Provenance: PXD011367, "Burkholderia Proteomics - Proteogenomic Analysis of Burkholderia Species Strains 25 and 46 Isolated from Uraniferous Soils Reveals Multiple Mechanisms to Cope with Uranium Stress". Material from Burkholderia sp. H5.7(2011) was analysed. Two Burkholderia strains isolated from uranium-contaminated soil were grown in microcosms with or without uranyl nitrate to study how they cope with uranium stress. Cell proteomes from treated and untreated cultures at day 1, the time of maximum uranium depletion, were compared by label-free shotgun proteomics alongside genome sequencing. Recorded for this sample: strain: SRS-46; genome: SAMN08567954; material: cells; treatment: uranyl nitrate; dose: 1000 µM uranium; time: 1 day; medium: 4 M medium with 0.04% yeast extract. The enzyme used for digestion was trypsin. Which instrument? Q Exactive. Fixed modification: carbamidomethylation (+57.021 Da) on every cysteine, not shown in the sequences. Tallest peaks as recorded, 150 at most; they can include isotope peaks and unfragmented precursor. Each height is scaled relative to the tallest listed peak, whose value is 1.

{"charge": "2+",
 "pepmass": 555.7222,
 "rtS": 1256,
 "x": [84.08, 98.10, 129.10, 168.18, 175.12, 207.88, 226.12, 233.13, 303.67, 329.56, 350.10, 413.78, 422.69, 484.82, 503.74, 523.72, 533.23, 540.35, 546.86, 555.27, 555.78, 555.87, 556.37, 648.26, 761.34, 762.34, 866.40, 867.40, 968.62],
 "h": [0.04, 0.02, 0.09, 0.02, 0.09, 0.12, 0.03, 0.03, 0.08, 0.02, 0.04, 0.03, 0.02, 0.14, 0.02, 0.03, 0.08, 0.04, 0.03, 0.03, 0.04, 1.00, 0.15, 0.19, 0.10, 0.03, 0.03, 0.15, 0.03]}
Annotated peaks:
- y1, 175.12
- y4, 533.23
- y5, 648.26
- y6, 761.34
- b3, 350.10
- precursor-CH4SO++, 523.72
- y6 M+1, 762.34
Sequences that fit:
1. SDM[+15.9949]LDENDR (prob. 99%)
Modifications: oxidation on M3 | Elemental formula: C41H67N13O21S | Mass error: +0.3 ppm | Matched intensity: 21% | Bond coverage: 4 of 8 | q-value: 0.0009 | Measured neutral mass: 1109.430 Da